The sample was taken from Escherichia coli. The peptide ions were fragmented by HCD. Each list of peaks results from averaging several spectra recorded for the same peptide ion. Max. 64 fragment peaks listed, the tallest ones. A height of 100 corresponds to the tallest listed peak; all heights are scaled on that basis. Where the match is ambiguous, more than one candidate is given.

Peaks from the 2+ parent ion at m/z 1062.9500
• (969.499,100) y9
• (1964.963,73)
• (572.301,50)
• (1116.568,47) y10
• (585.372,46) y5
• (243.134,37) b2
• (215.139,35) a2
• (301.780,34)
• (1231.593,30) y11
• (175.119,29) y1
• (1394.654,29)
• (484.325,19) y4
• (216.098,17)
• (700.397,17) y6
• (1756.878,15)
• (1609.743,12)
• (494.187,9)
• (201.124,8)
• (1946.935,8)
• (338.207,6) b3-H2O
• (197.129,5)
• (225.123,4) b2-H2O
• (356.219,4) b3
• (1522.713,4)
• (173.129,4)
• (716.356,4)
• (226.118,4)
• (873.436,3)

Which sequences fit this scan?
{"ELLS[Phospho]QY[Phospho]DFPGDDTPIVR": "99%"}

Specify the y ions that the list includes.
y1, y4, y5, y6, y9, y10 and y11.

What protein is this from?
Elongation factor Tu 2 (tufB, P0CE48), residues 156 to 172; it is shared, with other genes numbering 1.